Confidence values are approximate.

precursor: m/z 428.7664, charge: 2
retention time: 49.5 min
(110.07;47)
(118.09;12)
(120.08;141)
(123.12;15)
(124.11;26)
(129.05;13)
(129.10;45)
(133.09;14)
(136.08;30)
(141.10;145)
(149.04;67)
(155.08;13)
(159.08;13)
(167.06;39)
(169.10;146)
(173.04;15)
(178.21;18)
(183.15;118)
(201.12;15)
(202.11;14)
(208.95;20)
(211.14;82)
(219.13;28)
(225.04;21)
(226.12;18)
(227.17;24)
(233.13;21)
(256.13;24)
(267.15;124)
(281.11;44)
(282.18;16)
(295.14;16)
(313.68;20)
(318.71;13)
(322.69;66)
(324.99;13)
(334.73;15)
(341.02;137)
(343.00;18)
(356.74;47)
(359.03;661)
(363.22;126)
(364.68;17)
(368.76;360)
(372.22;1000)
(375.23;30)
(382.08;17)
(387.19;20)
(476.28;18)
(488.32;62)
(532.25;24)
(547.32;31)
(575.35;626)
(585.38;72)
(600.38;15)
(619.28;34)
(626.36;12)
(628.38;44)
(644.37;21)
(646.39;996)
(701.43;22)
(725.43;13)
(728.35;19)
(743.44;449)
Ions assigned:
- 118.09: y1+ +V
- 219.13: y2+ +T
- 375.23: y3+ +R
- 488.32: y4+ +L
- 575.35: y5+ +S
- 646.39: y6+ +A
- 743.44: y7+ +P
- 372.22: y7++
- 211.14: b2+ +LP
- 282.18: b3+ +A
- 201.12: y2-H2O+
- 628.38: y6-H2O+
- 725.43: y7-H2O+
- 363.22: y7-H2O++
- 183.15: a2+
- 141.10: internal-PA-CO
- 159.08: internal-AS
- 169.10: internal-PA
- 256.13: internal-PAS
- 626.36: internal-PASLRT
Peptide call: LPASLRTV (prob. 0.99)
Elemental formula: C38H69N11O11; Monoisotopic mass: 855.5178 Da; Precursor mass error: +0.5 ppm; Intensity explained: 62%; Backbone bonds with an ion: 7 of 7; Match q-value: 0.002; Species: Homo sapiens; Precursor neutral mass: 855.518 Da; Order not fixed by the main ion series: none

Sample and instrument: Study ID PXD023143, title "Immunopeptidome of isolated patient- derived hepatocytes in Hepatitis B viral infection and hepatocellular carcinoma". Source species: Homo sapiens. Sample details: extract: HLA-I bound peptides (immunoprecipitation). No protease was used to prepare these peptides. Spectra were acquired by HCD fragmentation; the instrument was Orbitrap Fusion Lumos.